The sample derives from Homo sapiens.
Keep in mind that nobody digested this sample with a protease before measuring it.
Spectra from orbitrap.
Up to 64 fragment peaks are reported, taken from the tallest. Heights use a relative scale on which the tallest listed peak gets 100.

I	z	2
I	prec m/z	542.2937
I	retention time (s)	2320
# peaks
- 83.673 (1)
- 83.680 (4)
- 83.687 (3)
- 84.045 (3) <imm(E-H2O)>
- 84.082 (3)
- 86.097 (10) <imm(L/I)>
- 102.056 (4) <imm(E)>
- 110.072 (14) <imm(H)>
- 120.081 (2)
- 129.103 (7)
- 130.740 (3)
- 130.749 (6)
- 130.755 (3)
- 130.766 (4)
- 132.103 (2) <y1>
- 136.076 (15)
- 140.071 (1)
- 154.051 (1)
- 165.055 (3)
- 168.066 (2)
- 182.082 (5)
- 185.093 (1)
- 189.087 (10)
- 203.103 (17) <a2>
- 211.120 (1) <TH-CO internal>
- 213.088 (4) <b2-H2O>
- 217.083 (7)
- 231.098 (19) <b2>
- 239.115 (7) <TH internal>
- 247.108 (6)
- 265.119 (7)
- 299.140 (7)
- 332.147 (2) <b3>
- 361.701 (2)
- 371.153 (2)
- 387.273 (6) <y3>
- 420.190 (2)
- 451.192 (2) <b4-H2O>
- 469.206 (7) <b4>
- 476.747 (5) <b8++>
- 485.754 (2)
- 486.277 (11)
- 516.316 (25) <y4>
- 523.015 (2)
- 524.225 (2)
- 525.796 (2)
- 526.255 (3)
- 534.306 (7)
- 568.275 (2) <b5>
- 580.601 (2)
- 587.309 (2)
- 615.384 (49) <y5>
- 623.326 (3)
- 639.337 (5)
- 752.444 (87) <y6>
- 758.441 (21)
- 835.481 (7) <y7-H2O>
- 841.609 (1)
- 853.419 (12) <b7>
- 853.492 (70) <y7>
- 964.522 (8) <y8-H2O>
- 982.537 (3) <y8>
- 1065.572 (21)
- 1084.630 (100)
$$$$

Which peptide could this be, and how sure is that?
TETHVERVL
Conf.: near certain, 99%